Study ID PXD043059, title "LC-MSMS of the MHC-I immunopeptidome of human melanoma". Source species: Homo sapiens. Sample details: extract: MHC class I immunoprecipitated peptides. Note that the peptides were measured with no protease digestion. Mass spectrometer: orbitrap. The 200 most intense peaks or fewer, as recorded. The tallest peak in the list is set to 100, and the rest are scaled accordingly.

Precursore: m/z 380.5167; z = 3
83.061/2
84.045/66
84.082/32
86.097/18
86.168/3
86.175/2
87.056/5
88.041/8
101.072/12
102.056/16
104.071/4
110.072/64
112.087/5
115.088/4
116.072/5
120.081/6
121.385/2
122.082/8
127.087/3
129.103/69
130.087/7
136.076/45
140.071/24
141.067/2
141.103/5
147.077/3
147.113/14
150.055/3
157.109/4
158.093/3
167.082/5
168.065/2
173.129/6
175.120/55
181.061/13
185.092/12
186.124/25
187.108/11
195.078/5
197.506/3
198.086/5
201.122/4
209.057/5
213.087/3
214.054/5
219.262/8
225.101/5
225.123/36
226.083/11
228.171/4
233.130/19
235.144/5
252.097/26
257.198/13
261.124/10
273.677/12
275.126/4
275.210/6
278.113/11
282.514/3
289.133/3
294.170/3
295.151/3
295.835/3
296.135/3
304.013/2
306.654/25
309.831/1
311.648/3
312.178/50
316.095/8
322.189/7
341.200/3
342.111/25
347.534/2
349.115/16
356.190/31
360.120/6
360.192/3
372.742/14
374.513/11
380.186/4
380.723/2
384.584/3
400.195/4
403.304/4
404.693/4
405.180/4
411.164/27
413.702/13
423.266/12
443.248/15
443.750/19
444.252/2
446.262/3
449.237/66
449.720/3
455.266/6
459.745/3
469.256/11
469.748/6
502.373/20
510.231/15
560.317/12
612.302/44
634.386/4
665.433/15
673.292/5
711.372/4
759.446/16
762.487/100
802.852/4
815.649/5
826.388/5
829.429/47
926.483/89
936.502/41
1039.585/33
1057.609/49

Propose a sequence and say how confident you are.
#1 QNADVYHHR [99%]

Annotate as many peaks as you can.
y1+ +R at 175.120, y2+ +H at 312.178, y3+ +H at 449.237, y3++ at 225.123, y4+ +Y at 612.302, y4++ at 306.654, y5+ +V at 711.372, y5++ at 356.190, y6+ +D at 826.388, y6++ at 413.702, y1-H2O+ at 157.109, y1-NH3+ at 158.093, y2-H2O+ at 294.170, y2-NH3+ at 295.151, y6-H2O++ at 404.693, b2-H2O+ at 225.101, b2-NH3+ at 226.083, b3-H2O+ at 296.135, b4-H2O+ at 411.164, b5-H2O+ at 510.231, b6-H2O+ at 673.292, a1+ at 101.072, precursor-H2O+++ at 374.513, immonium Q-NH3 at 84.045, immonium N at 87.056, immonium D at 88.041, immonium H at 110.072, immonium R-NH3 at 112.087, immonium Y at 136.076
Likely co-fragmented peptide: ETM(ox)PYVKKK [z=3] - y1+ at 147.113, y2+ at 275.210, y3+ at 403.304, y4+ at 502.373, y5+ at 665.433, y6+ at 762.487